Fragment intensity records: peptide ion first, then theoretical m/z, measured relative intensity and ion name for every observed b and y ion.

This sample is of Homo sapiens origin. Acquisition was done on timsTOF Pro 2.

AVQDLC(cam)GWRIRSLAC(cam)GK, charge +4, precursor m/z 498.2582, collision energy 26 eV
[299.171,58] = b3
[364.165,71] = y3
[414.198,27] = b4
[435.202,39] = y4
[527.282,5] = b5
[548.286,53] = y5
[623.846,62] = y10²⁺
[635.318,58] = y6
[652.356,71] = y11²⁺
[721.870,64] = b12²⁺
[732.372,49] = y12²⁺
[788.914,100] = y13²⁺
[791.419,38] = y7
[846.427,71] = y14²⁺
[893.946,58] = b15²⁺
[910.456,33] = y15²⁺

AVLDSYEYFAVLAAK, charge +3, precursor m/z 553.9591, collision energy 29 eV
[289.187,69] = y3
[402.271,73] = y4
[501.340,59] = y5
[572.377,100] = y6
[649.319,50] = b6
[719.445,20] = y7
[778.362,64] = b7
[882.508,60] = y8
[1088.494,47] = b9

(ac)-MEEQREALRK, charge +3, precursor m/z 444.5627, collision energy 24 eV
[386.743,49] = y6²⁺
[416.298,22] = y3
[450.772,55] = y7²⁺
[515.237,15] = b8²⁺
[515.294,65] = y8²⁺
[579.815,100] = y9²⁺
[616.378,21] = y5
[845.346,22] = b6

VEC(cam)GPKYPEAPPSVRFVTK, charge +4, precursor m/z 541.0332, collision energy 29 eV
[229.118,8] = b2
[248.160,5] = y2
[336.163,11] = b6²⁺
[347.229,6] = y3
[375.237,7] = y6²⁺
[389.149,12] = b3
[417.694,8] = b7²⁺
[418.753,10] = y7²⁺
[446.170,8] = b4
[466.221,8] = b8²⁺
[467.279,20] = y8²⁺
[494.297,6] = y4
[515.806,100] = y9²⁺
[530.742,8] = b9²⁺
[543.223,3] = b5
[551.324,31] = y10²⁺
[566.261,9] = b10²⁺
[615.846,8] = y11²⁺
[650.398,12] = y5
[664.372,22] = y12²⁺
[671.318,11] = b6
[745.904,11] = y13²⁺
[749.467,5] = y6
[809.951,6] = y14²⁺
[834.381,22] = b7
[834.414,2] = b15²⁺
[836.499,9] = y7
[858.478,10] = y15²⁺
[886.988,6] = y16²⁺
[907.948,4] = b16²⁺
[933.552,74] = y8
[957.483,6] = b17²⁺
[1030.604,18] = y9
[1060.477,4] = b9
[1101.641,5] = y10
[1131.514,5] = b10
[1230.684,1] = y11
[1327.737,4] = y12

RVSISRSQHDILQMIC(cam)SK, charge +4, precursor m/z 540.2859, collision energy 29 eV
[394.175,50] = y3
[440.225,48] = y7²⁺
[457.762,20] = b8²⁺
[507.260,13] = y4
[526.291,41] = b9²⁺
[583.805,100] = b10²⁺
[638.300,45] = y5
[640.347,54] = b11²⁺
[696.889,23] = b12²⁺
[760.918,26] = b13²⁺
[766.359,48] = y6
[826.438,35] = b14²⁺
[879.443,21] = y7
[914.517,16] = b8
[992.527,18] = y8
[1107.554,20] = y9

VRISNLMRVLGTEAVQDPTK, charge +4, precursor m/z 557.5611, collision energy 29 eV
[248.160,52] = y2
[344.187,62] = y6²⁺
[345.213,66] = y3
[460.240,21] = y4
[494.751,38] = y9²⁺
[535.319,43] = b9²⁺
[570.336,80] = b5
[588.299,92] = y5
[591.861,86] = b10²⁺
[620.371,34] = b11²⁺
[670.895,100] = b12²⁺
[683.420,38] = b6
[687.367,54] = y6
[735.417,50] = b13²⁺
[758.404,39] = y7
[770.935,79] = b14²⁺
[772.909,45] = y14²⁺
[820.469,38] = b15²⁺
[887.447,31] = y8
[988.495,36] = y9
[1182.714,15] = b10

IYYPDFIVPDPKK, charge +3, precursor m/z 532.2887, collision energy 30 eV
[277.155,22] = b2
[342.208,21] = y6²⁺
[372.261,100] = y3
[440.218,3] = b3
[472.284,48] = y8²⁺
[487.287,24] = y4
[578.324,49] = y10²⁺
[584.340,69] = y5
[652.298,29] = b5
[659.856,30] = y11²⁺
[683.409,21] = y6
[741.387,28] = y12²⁺
[796.493,18] = y7
[799.366,19] = b6
[912.450,27] = b7
[943.561,22] = y8
[1058.588,7] = y9
[1155.641,22] = y10

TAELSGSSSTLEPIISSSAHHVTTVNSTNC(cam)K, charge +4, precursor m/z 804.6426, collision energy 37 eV
[302.135,100] = b3
[307.143,50] = y2
[415.219,43] = b4
[502.251,31] = b5
[559.272,87] = b6
[609.266,27] = y5
[646.304,32] = b7
[723.309,21] = y6
[733.336,26] = b8
[778.368,93] = y14²⁺
[820.368,32] = b9
[821.884,56] = y15²⁺
[865.400,96] = y16²⁺
[921.416,49] = b10
[921.942,65] = y17²⁺
[923.425,20] = y8
[1024.473,42] = y9
[1027.010,60] = y19²⁺
[1034.500,34] = b11
[1091.531,75] = y20²⁺
[1163.543,68] = b12
[1242.113,41] = y23²⁺
[1357.656,25] = y26²⁺
[1401.172,22] = y27²⁺

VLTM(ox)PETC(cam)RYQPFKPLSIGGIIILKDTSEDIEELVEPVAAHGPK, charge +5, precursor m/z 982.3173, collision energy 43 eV
[340.198,69] = y7²⁺
[388.724,90] = y8²⁺
[438.246,8] = y4
[679.389,62] = y7
[698.323,70] = b11²⁺
[776.441,44] = y8
[802.420,65] = y15²⁺
[866.941,90] = y16²⁺
[884.431,100] = b14²⁺
[905.484,37] = y9
[910.457,74] = y17²⁺
[1004.552,45] = y10
[1117.636,44] = y11
[1139.084,68] = y21²⁺
[1195.626,69] = y22²⁺
[1259.663,59] = b22²⁺
[1316.205,48] = b23²⁺
[1395.640,32] = b11

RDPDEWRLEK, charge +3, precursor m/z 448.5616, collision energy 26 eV
[272.135,33] = b2
[276.155,42] = y2
[366.214,68] = y5²⁺
[369.188,43] = b3
[389.239,33] = y3
[430.735,76] = y6²⁺
[478.223,52] = b7²⁺
[484.215,96] = b4
[534.765,4] = b8²⁺
[536.775,53] = y8²⁺
[545.341,33] = y4
[599.286,100] = b9²⁺
[613.258,38] = b5
[731.420,44] = y5
[799.337,13] = b6
[860.462,10] = y6
[975.489,42] = y7
[1068.522,15] = b8

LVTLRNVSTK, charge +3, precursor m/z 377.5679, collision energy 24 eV
[213.160,14] = b2
[248.160,36] = y2
[352.706,85] = y6²⁺
[409.248,44] = y7²⁺
[459.772,91] = y8²⁺
[509.306,100] = y9²⁺
[548.304,34] = y5
[704.405,61] = y6
[817.489,21] = y7
[918.537,63] = y8

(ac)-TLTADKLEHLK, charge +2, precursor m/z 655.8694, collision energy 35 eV
[260.197,57] = y2
[397.256,74] = y3
[526.298,53] = y4
[544.261,44] = b5
[639.382,47] = y5
[767.477,100] = y6
[1051.542,37] = b9
[1164.626,29] = b10

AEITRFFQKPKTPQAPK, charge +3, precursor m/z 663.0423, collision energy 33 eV
[244.166,71] = y2
[315.203,17] = y3
[433.232,100] = b7²⁺
[433.758,89] = y8²⁺
[497.261,50] = b8²⁺
[561.835,90] = y10²⁺
[609.835,15] = b10²⁺
[641.362,59] = y6
[708.904,23] = y12²⁺
[718.388,39] = b6
[769.457,40] = y7
[772.933,69] = b13²⁺
[836.962,56] = b14²⁺
[837.478,65] = y14²⁺
[865.457,39] = b7
[866.509,82] = y8
[872.481,63] = b15²⁺
[993.515,91] = b8
[994.604,32] = y9
[1121.610,28] = b9

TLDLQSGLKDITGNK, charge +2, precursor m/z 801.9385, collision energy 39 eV
[330.166,75] = b3
[419.225,81] = y4
[443.250,79] = b4
[532.309,63] = y5
[571.309,59] = b5
[647.336,52] = y6
[775.431,50] = y7
[828.446,45] = b8
[945.536,20] = y9
[1032.568,44] = y10
[1071.568,65] = b10
[1160.627,66] = y11
[1184.652,100] = b11